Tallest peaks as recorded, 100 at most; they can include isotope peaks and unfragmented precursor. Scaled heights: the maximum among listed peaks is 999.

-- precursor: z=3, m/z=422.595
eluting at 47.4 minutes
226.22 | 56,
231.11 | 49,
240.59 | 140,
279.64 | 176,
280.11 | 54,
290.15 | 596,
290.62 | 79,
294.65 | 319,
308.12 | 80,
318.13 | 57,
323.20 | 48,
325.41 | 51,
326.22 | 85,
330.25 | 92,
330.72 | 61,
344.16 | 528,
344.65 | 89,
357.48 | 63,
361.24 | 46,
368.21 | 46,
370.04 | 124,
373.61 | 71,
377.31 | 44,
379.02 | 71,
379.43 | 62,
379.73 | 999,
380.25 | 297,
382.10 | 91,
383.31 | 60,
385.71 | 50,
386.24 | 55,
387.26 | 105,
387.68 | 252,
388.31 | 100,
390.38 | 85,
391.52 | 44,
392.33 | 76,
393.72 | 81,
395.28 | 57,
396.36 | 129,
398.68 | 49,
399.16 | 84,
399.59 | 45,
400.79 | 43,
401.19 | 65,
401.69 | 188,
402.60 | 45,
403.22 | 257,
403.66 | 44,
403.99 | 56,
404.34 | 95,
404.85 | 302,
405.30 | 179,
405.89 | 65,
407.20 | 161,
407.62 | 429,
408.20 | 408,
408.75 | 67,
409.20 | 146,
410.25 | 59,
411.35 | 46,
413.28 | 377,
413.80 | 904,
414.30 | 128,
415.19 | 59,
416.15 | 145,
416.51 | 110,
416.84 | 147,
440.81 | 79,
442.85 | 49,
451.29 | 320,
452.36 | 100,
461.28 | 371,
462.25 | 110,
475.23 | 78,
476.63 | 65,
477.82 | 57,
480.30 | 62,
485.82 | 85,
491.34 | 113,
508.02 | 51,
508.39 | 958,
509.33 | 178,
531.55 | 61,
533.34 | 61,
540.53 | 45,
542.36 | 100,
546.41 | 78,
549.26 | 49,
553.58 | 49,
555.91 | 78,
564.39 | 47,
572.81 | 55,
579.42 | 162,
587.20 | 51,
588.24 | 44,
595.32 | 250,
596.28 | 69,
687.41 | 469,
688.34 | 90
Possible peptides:
1. (tmtpro)-DAPVAGK(tmtpro), 90%
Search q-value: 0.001
Observed mass: 1264.763 Da
Peak labels:
- 344.16: b4++
- 379.73: b5++
- 408.20: b6++
- 416.84: precursor-H2O+++
- 451.29: y1
- 452.36: y1 M+1
- 491.34: b2
- 508.39: y2
- 509.33: y2 M+1
- 579.42: y3
- 687.41: b4
- 688.34: b4 M+1

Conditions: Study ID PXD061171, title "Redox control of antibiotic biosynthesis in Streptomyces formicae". Sample species: Streptomyces formicae. Recorded for this sample: material: whole-cell biomass; medium: SFM agar; time: 5 days growth. enzyme=trypsin. Which instrument and fragmentation? Orbitrap Eclipse and CID. MS2 resolution: low (0.5 m/z tolerance).